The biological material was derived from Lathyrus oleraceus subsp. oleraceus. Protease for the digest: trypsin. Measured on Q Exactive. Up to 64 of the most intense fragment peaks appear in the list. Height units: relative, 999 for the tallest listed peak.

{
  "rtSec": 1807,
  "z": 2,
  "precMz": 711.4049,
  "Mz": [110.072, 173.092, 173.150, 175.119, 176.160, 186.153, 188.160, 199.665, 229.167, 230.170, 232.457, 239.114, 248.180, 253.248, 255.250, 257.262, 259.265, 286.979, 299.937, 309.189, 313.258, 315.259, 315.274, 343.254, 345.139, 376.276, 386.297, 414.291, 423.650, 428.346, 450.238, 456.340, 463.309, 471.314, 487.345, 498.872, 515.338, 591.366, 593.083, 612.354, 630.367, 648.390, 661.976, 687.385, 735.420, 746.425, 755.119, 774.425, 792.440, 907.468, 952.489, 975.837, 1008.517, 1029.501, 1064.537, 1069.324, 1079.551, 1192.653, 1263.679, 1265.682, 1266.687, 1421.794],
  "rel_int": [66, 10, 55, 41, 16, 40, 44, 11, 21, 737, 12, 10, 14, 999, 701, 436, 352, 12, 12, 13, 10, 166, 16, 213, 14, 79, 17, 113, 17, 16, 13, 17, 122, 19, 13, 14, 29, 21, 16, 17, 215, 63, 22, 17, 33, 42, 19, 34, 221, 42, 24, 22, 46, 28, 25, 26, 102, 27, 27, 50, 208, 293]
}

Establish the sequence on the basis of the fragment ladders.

Precursor m/z 711.4049 at 2+ works out to 1420.795 Da neutral mass.

y-ion ladder, read starting at the C-terminus, from H2O plus a proton (19.018):
y1 376.276: +357.258 = K(+229.16)
y2 463.309: +87.033 = S
y3 591.366: +128.057 = Q
y4 648.390: +57.024 = G
y5 735.420: +87.030 = S
y6 792.440: +57.020 = G
y7 907.468: +115.028 = D
y8 1008.517: +101.049 = T
y9 1079.551: +71.034 = A
Beyond the last y ion, up to the whole peptide (MH+): 342.25 = L/I with the terminal +229.16

b series read N-terminus first; origin at a proton (1.007):
b1 343.254: +342.247 = L/I with the terminal +229.16
b2 414.291: +71.037 = A
b3 515.338: +101.047 = T
b4 630.367: +115.029 = D
b5 687.385: +57.018 = G
b6 774.425: +87.040 = S

Assigned peptide [+229.1629]-IATDGSGQSK[+229.1629], theoretical mass 1420.793 Da. The ladders do not distinguish L from I.

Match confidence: 0.99
Matched peaks:
* 230.170 = tag ion
* 1421.794 = precursor
* 792.440 = y6
* 630.367 = b4
* 343.254 = b1
* 315.259 = a1
* 463.309 = y2
* 414.291 = b2
* 1079.551 = y9
* 376.276 = y1
* 648.390 = y4
* 1008.517 = y8
* 746.425 = a6
* 907.468 = y7
* 774.425 = b6
* 735.420 = y5
* 515.338 = b3
* 1029.501 = b9-17
* 591.366 = y3
* 612.354 = b4-18
* 386.297 = a2
* 687.385 = b5
* 345.139 = int ATDG
* 487.345 = a3